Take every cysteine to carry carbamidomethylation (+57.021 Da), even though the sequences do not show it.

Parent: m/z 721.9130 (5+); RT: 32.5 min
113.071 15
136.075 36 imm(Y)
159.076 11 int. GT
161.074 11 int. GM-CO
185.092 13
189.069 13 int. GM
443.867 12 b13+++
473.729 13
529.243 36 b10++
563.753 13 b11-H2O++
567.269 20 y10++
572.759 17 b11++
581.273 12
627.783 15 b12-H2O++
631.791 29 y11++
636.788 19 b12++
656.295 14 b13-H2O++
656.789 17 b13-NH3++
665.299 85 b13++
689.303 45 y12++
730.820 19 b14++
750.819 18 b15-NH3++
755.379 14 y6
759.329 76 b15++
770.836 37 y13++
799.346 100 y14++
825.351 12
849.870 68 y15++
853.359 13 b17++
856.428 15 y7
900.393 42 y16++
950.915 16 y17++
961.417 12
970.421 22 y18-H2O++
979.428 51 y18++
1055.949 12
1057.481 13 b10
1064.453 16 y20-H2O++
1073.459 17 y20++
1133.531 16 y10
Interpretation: LPGHHDQSGQSQGMGMGTTTGYDEGGYTGERHEK
Posterior probability: 0.99
Alternative assignments: none
Modifications: none | Precursor error: -1.3 ppm | Bond coverage: 17 of 33 | Neutral mass: 3604.529 Da

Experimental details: Experimental condition: organism: Brassica napus; material: rapeseed protein isolate; extract: alkaline extraction, acid precipitation, soluble at pH 7.2, ultrafiltration 3 kDa. Protein cleavage by trypsin. Fragmentation was carried out by HCD, with Orbitrap Exploris 480 as the instrument.